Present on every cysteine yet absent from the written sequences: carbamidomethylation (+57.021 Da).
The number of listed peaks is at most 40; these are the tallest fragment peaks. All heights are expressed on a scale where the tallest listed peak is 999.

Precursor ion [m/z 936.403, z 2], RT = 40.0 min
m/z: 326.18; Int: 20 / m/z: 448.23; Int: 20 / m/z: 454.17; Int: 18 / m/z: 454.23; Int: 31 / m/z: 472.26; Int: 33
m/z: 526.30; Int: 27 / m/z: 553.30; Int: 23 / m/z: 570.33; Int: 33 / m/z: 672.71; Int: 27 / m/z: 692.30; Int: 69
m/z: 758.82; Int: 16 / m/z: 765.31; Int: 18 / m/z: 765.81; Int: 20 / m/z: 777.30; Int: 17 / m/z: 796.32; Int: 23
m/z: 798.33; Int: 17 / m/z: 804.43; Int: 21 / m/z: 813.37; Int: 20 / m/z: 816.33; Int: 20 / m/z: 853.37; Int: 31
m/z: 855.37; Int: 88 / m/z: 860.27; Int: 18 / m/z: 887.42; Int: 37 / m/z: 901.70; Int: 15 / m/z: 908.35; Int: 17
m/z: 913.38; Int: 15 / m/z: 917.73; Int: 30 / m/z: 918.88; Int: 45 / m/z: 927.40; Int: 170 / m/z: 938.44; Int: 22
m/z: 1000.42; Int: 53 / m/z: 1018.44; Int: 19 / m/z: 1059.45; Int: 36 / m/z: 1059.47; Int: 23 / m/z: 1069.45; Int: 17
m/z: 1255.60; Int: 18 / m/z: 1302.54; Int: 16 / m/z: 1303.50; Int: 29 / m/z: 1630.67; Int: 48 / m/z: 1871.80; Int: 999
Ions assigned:
* 448.23 = y3 +CLR
* 692.30 = y5 +DE
* 855.37 = y6 +Y
* 1059.45 = y8 +GF
* 765.31 = y11^2 +QVY(+79.97)
* 1630.67 = y12 +T
* 570.33 = b5
* 454.23 = b4-NH3
* 553.30 = b5-NH3
* 796.32 = b6-NH3
* 1000.42 = b8-NH3
* 887.42 = parent-H3PO4^2
* 927.40 = parent-H2O^2
* 1871.80 = parent
* 765.81 = y11^2 iso1
Plausible peptides:
  QITQVY(+79.97)GFYDECLR (prob. 99%)
Elemental formula: C80H119N20O28PS | Calculated monoisotopic mass: 1870.7961 Da | Share of listed intensity explained: 75% | Backbone bonds with an ion: 7 of 13 | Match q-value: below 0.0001 | Order not shown by the fragments: Q1-I2, Q4-V5, G7-F8, D10-E11, C12-R14

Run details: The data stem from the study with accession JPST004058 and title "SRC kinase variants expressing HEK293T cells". organism=Homo sapiens. The sample: strain: HEK293T; material: cell lysate; extract: TiO2 phosphopeptide enrichment. The digesting enzyme was trypsin.